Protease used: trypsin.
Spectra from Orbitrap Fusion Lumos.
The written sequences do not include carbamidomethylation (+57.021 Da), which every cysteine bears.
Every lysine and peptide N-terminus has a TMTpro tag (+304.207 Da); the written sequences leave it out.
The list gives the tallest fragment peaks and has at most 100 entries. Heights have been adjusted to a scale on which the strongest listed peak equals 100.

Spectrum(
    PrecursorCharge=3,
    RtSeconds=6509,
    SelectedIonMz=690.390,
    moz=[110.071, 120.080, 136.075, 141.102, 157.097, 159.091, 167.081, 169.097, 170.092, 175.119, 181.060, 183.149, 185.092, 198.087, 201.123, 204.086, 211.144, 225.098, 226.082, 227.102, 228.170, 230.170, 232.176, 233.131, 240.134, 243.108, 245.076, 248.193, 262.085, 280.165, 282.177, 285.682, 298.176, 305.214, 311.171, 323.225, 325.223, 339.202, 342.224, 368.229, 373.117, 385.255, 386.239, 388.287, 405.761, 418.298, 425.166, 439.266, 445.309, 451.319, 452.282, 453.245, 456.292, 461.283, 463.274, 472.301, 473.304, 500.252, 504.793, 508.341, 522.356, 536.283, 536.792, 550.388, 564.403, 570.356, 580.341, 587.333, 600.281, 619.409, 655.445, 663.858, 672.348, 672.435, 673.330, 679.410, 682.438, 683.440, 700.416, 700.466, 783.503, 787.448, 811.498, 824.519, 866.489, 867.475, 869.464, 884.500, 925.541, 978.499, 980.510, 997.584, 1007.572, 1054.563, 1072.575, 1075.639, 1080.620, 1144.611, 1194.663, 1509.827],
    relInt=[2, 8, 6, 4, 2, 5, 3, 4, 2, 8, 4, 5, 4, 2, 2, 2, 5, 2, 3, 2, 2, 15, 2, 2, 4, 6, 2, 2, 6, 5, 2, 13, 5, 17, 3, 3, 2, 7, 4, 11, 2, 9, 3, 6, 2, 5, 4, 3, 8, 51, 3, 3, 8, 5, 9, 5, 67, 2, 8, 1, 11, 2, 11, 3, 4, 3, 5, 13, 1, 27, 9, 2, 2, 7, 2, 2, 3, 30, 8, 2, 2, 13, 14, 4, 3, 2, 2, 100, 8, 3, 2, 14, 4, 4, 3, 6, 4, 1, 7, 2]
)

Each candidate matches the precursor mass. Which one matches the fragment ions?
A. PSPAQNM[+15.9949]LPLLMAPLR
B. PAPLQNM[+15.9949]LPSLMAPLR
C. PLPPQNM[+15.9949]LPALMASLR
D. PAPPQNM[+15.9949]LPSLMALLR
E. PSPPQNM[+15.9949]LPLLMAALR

Answer: B

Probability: 99%
Ion assignments: 884.500 = y8 | 473.304 = b2 | 683.440 = b4 | 305.214 = tag ion | 997.584 = y9 | 811.498 = b5 | 787.448 = y7 | 587.333 = y5 | 368.229 = y3-NH3 | 385.255 = y3 | 655.445 = a4 | 175.119 = y1 | 445.309 = a2 | 456.292 = y4 | 700.416 = y6 | 925.541 = b6 | 339.202 = internal-PLQ | 1194.663 = y11-CH4SO | 243.108 = internal-QN | 262.085 = internal-NM[+15.9949] | 211.144 = internal-PL | 183.149 = internal-PL-CO | 280.165 = internal-LPS-H2O | 298.176 = internal-LPS | 1080.620 = y10-CH4SO | 185.092 = internal-PS | 141.102 = internal-AP-CO | 1054.563 = b7-H2O | 169.097 = internal-AP | 453.245 = internal-PLQN | 167.081 = internal-PS-H2O | 1072.575 = b7 | 439.266 = y4-NH3 | 866.489 = y8-H2O | 570.356 = b3 | 201.123 = internal-SL | 500.252 = internal-PSLMA | 867.475 = y8-NH3 | 157.097 = internal-PS-CO | 783.503 = a5 | 600.281 = internal-PLQNM[+15.9949] | 1144.611 = y10